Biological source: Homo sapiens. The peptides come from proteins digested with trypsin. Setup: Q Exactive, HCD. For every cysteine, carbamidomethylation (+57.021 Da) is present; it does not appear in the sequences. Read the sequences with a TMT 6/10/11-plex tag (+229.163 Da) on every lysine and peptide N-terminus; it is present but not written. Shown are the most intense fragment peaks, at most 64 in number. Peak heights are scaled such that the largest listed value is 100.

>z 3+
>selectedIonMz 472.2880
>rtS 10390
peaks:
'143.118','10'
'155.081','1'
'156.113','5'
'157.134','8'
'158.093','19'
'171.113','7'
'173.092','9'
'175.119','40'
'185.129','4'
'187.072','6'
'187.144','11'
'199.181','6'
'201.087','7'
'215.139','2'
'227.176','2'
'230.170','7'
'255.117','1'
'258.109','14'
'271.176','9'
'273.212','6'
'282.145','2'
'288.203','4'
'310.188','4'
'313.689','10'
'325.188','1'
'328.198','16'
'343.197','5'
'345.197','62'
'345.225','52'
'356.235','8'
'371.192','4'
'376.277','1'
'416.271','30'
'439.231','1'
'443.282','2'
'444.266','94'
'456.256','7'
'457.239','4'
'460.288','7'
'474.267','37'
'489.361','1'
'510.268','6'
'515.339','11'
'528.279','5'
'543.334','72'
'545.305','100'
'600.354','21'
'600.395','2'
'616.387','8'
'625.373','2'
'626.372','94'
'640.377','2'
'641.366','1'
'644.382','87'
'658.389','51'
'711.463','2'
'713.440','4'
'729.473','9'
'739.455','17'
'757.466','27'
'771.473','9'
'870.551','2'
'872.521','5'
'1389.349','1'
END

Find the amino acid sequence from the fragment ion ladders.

Neutral precursor mass: 1413.842 Da, from m/z 472.2880 at charge 3+.

y series, reading in from the C-terminus, initial value water plus a proton (19.018):
y1 175.119: +156.101 = R
y2 288.203: +113.084 = L/I
y3 345.225: +57.022 = G
y4 474.267: +129.042 = E
y5 545.305: +71.038 = A
y6 658.389: +113.084 = L/I
y7 771.473: +113.084 = L/I
y8 872.521: +101.048 = T
MH+ exceeds the last y ion by 542.33, corresponding to a gap, not read here

b ladder as read from the N-terminus, with a proton (1.007) as the base:
b1 345.197: +344.190 = D with the terminal +229.16
b2 444.266: +99.069 = V
b3 543.334: +99.068 = V
b4 644.382: +101.048 = T
b5 757.466: +113.084 = L/I
b6 870.551: +113.085 = L/I

With a calculated mass of 1413.839 Da, DVVTLLAEGLR is the matched peptide. The masses do not tell L from I, so that choice is not read from the ladders.

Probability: 99%
Interpreted peaks: {"internal GL-CO": 143.118, "internal LA-CO": 157.134, "y1-NH3": 158.093, "internal GL": 171.113, "internal AE-CO": 173.092, "y1": 175.119, "internal LA": 185.129, "internal EG": 187.072, "internal TL-CO": 187.144, "internal LL-CO": 199.181, "internal AE": 201.087, "internal TL": 215.139, "internal LL": 227.176, "cleaved tag": 230.170, "internal AEG": 258.109, "y2-NH3": 271.176, "y2": 288.203, "y3-NH3": 328.198, "b1": 345.197, "y3": 345.225, "internal LAEG": 371.192, "a2": 416.271, "b2": 444.266, "y4-H2O": 456.256, "y4-NH3": 457.239, "y4": 474.267, "a3": 515.339, "y5-NH3": 528.279, "b3": 543.334, "y5": 545.305, "a4": 616.387, "b4-H2O": 626.372, "y6-H2O": 640.377, "y6-NH3": 641.366, "b4": 644.382, "y6": 658.389, "a5": 729.473, "b5-H2O": 739.455, "b5": 757.466, "y7": 771.473, "b6": 870.551, "y8": 872.521}